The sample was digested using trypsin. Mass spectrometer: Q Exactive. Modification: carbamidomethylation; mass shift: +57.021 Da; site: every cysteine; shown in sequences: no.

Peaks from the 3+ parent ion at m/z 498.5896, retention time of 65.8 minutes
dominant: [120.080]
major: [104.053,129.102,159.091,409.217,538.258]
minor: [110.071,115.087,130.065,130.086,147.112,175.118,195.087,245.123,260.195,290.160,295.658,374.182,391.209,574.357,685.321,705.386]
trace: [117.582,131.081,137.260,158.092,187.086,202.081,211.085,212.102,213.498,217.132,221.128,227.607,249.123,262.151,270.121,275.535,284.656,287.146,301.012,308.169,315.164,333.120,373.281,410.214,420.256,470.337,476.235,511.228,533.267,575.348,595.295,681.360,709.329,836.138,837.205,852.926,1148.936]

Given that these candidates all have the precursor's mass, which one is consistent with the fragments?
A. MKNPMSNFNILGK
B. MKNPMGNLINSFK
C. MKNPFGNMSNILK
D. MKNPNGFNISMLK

MKNPFGNMSNILK (C).

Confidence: 0.99
Assigned peaks: 104.053 = imm M, 120.080 = imm F, 129.102 = y1-H2O, 130.086 = y1-NH3, 147.112 = y1, 227.607 = b4-NH3++, 260.195 = y2, 315.164 = internal SNI, 333.120 = internal NMS, 373.281 = y3, 374.182 = b3, 410.214 = y7++, 574.357 = y5, 705.386 = y6
Probable co-eluting peptide: HGITWNTFEFSR [z=3] - 175.118 = y1, 195.087 = b2, 262.151 = y2, 308.169 = b3, 409.217 = b4, 538.258 = y4, 595.295 = b5